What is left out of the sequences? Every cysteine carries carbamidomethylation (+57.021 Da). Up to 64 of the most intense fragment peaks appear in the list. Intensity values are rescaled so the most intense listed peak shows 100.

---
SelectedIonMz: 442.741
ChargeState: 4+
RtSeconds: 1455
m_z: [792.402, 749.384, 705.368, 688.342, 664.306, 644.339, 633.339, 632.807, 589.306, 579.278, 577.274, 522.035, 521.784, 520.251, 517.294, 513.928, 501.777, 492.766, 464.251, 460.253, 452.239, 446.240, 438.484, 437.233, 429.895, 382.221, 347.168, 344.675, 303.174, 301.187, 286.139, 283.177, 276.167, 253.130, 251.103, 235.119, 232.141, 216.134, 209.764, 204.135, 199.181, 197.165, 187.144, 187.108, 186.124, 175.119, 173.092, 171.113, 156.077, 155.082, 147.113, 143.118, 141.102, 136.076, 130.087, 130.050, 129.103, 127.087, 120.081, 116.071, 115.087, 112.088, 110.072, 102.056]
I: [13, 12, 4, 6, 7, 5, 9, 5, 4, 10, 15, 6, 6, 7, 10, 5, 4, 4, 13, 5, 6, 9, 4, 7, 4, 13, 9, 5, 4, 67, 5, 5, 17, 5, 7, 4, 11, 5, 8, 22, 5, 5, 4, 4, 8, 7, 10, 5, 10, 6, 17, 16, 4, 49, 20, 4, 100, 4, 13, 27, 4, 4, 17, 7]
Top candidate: KFRASDSKVGIDYPGK, probability 50% / KFRASDSKVGLDYPGK, probability 50%
Labelled peaks for the first candidate:
147.113 → y(1)
204.135 → y(2)
301.187 → y(3)
464.251 → y(4)
579.278 → y(5)
749.384 → y(7)
705.368 → b(6)
792.402 → b(7)
129.103 → y(1)-H2O
130.087 → y(1)-NH3
186.124 → y(2)-H2O
187.108 → y(2)-NH3
283.177 → y(3)-H2O
446.240 → y(4)-H2O
688.342 → b(6)-NH3
344.675 → b(6)-NH3^2
452.239 → b(8)-NH3^2
501.777 → b(9)-NH3^2
644.339 → b(12)-NH3^2
438.484 → p-NH3^4
127.087 → int PG-CO
143.118 → int GI-CO
155.082 → int PG
171.113 → int GI
216.134 → int SK
286.139 → int GID
112.088 → immonium R-NH3
120.081 → immonium F
136.076 → immonium Y

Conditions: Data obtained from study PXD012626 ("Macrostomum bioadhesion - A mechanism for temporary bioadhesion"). The sample analysed here came from Macrostomum lignano. Conditions of this sample: strain: DV1; material: tail tissue; extract: deglycosylated. Digestion was done with Lys-N. Instrument: Q Exactive (fragmentation by HCD).